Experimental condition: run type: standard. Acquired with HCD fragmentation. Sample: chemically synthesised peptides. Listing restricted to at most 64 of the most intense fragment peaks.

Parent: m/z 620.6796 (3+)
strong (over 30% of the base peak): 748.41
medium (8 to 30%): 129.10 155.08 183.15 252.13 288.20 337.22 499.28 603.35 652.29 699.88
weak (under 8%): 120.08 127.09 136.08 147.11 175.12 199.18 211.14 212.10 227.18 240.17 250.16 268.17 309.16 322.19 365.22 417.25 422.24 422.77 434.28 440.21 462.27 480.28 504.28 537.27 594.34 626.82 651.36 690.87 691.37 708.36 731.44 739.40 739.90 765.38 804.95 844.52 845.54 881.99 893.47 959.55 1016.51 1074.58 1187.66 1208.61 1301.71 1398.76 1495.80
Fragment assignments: 127.09: a(2); 155.08: b(2); 175.12: y(1); 183.15: int(PL-CO); 211.14: int(PL); 212.10: int(PN); 252.13: b(3); 268.17: int(GPL); 288.20: y(2); 309.16: int(PPN); 337.22: a(4); 365.22: b(4); 417.25: y(3); 422.77: y(7)^2; 434.28: a(5); 462.27: b(5); 480.28: y(8)^2; 504.28: y(4); 537.27: int(PPNLD); 594.34: y(10)^2; 603.35: y(5); 651.36: y(11)^2; 652.29: int(PPNLDD); 690.87: y(12)-H2O^2; 691.37: y(12)-NH3^2; 699.88: y(12)^2; 731.44: y(6); 739.40: y(13)-H2O^2; 739.90: y(13)-NH3^2; 748.41: y(13)^2; 804.95: y(14)^2; 844.52: y(7); 881.99: y(16)^2; 959.55: y(8); 1016.51: b(10); 1074.58: y(9); 1187.66: y(10); 1301.71: y(11); 1398.76: y(12); 1495.80: y(13)
Putative peptide: PGPLPPNLDDLKVSELR 99%
Mods: none; Elemental formula: C83H138N22O26; Monoisotopic mass: 1859.0153 Da; Precursor error: +0.9 ppm; Share of listed intensity explained: 86%; Bond coverage: 16 of 16; Neutral mass: 1859.017 Da